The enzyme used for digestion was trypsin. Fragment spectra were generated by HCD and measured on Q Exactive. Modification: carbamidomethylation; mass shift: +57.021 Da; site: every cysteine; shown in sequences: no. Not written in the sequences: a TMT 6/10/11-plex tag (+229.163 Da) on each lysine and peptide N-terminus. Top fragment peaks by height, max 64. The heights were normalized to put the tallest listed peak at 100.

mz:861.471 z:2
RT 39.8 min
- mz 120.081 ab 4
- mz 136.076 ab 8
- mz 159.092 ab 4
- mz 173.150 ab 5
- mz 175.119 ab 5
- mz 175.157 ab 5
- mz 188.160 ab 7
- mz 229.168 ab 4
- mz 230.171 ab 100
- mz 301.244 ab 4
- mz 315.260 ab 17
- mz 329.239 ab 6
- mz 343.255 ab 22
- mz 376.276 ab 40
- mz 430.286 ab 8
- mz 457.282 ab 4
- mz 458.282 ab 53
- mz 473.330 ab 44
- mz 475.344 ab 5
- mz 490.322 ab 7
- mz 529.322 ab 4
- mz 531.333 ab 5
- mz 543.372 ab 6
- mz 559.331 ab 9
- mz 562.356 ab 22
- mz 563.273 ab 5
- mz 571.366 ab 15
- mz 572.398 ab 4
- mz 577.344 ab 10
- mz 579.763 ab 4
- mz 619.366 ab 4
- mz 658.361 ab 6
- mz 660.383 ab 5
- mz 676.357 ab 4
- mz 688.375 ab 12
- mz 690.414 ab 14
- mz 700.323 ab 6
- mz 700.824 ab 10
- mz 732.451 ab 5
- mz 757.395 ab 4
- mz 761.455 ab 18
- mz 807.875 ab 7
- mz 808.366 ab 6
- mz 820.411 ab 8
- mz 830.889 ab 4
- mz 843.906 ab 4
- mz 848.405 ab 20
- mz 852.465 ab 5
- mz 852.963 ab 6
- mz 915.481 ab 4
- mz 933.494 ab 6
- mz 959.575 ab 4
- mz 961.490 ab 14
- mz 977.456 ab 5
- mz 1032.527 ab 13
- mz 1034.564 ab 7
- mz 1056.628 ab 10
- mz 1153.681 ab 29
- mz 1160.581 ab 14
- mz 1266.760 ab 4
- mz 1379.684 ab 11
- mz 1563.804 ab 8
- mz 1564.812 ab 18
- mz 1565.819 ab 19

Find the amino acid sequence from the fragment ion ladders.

The 2+ precursor at m/z 861.471 corresponds to a neutral mass of 1720.927 Da.

y ladder (C-terminus first), start = water + proton (19.018):
y1 376.276: +357.258 = K(+229.16)
y2 562.356: +186.080 = W
y3 690.414: +128.058 = Q
y4 761.455: +71.041 = A
y6 1034.564: +273.109 = a gap that fits C(+57.02) + L/I, or S + W (order open)
y? 1379.684: +345.120 = unidentified residues
Delta mass, final y ion to intact peptide (MH+): 342.25 = L/I with the terminal +229.16

Take a proton (1.007) as the start and read the b series from the N-terminus:
b1 343.255: +342.248 = L/I with the terminal +229.16
b2 430.286: +87.031 = S
b3 559.331: +129.045 = E
b4 688.375: +129.044 = E
b5 848.405: +160.030 = C(+57.02)
b6 961.490: +113.085 = L/I
b7 1032.527: +71.037 = A
b8 1160.581: +128.054 = Q
Whole peptide (MH+, less water) minus the last b ion: 543.34 = a gap that fits K(+229.16) + W (order open)

Answer: the peptide is ISEECIAQWK, with calculated mass 1720.922 Da. Note that the steps do not separate L from I.

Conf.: confident
Peak annotations:
376.28,y1
562.36,y2
690.41,y3
761.46,y4
1034.56,y6
1379.68,y9
343.26,b1
430.29,b2
559.33,b3
688.38,b4
848.41,b5
961.49,b6
1032.53,b7
1160.58,b8
315.26,a1
531.33,a3
820.41,a5
933.49,a6
852.47,p-H2O^2+
852.96,p-NH3^2+
159.09,imm(W)
230.17,whole tag